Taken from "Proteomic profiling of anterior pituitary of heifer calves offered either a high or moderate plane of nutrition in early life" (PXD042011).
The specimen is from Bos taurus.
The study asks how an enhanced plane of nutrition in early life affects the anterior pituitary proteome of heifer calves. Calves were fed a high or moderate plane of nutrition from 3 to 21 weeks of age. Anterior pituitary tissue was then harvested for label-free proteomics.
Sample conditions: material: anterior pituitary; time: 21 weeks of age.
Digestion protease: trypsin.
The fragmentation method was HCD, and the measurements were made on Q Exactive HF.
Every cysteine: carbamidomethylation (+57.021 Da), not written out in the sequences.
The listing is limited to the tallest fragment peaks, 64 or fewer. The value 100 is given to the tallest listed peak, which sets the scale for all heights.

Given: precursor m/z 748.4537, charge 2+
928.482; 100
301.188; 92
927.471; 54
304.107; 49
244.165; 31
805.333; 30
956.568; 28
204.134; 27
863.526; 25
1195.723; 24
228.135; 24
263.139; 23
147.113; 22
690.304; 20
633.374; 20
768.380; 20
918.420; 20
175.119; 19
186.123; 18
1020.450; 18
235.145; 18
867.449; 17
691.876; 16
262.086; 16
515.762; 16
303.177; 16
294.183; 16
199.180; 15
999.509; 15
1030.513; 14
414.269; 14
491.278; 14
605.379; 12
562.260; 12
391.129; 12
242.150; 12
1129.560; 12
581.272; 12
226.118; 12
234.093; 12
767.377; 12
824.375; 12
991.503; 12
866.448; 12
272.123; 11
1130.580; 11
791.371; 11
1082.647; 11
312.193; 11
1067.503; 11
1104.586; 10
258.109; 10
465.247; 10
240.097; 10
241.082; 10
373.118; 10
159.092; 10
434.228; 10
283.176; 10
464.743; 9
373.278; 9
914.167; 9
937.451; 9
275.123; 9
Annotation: 147.113 (y(1)), 186.123 (y(2)-H2O), 204.134 (y(2)), 283.176 (y(3)-H2O), 294.183 (b(3)-H2O), 301.188 (y(3)), 312.193 (b(3)), 414.269 (y(4)), 605.379 (a(6)), 633.374 (b(6)), 863.526 (y(9)), 1082.647 (b(11)), 1195.723 (b(12))
What it could be:
1. PTLLAHPGPVVLPGK: 80%
Measured neutral mass: 1494.893 Da